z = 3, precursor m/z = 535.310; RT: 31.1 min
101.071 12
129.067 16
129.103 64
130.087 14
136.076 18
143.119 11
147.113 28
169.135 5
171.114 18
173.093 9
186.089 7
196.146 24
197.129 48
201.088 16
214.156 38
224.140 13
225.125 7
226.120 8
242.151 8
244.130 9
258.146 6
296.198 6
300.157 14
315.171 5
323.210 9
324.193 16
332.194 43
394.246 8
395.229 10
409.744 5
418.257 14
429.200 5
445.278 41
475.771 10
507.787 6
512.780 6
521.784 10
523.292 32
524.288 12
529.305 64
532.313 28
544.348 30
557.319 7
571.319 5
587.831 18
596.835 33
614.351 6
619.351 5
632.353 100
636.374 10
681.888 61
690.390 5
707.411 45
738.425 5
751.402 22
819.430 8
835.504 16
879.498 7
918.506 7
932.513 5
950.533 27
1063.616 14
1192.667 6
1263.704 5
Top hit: QIVAELDKYVIGQK (firm)
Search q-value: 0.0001
Protein: ATP-dependent protease ATPase subunit HslU (hslU, A0A1M6EY39)
Order not fixed by the main ion series: G12-Q13
Peak labels:
101.071 12 a1
129.067 16 ?
129.103 64 y1-H2O
130.087 14 y1-NH3
136.076 18 imm(Y)
143.119 11 int VA-CO
147.113 28 y1
169.135 5 ?
171.114 18 int VA
173.093 9 int AE-CO
186.089 7 int GQ
196.146 24 ?
197.129 48 ?
201.088 16 int AE
214.156 38 a2
224.140 13 b2-H2O
225.125 7 b2-NH3
226.120 8 ?
242.151 8 b2
244.130 9 int DK
258.146 6 y2-NH3
296.198 6 ?
300.157 14 int VAE
315.171 5 y3-NH3
323.210 9 b3-H2O
324.193 16 b3-NH3
332.194 43 y3
394.246 8 b4-H2O
395.229 10 b4-NH3
409.744 5 y7-NH3++
418.257 14 y7++
429.200 5 int AELD
445.278 41 y4
475.771 10 y8++
507.787 6 ?
512.780 6 ?
521.784 10 b9-H2O++
523.292 32 b5-H2O
524.288 12 ?
529.305 64 prec-H2O+++
532.313 28 y9++
544.348 30 y5
557.319 7 ?
571.319 5 b10-H2O++
587.831 18 y10-H2O++
596.835 33 y10++
614.351 6 ?
619.351 5 ?
632.353 100 y11++
636.374 10 b6-H2O
681.888 61 y12++
690.390 5 y6-NH3
707.411 45 y6
738.425 5 y13++
751.402 22 b7-H2O
819.430 8 ?
835.504 16 y7
879.498 7 b8-H2O
918.506 7 ?
932.513 5 ?
950.533 27 y8
1063.616 14 y9
1192.667 6 y10
1263.704 5 y11

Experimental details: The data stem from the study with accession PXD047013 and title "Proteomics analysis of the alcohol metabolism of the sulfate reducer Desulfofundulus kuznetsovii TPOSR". Organism: Desulfofundulus sp. TPOSR. Conditions of this sample: strain: TPOSR (DSM 110707); genome: GCF_011393055.1; material: cells; treatment: lactate (20 mM) as electron donor; time: mid-exponential phase. The peptides result from digestion with trypsin. The spectra come from Orbitrap Exploris 480, and fragmentation was by HCD.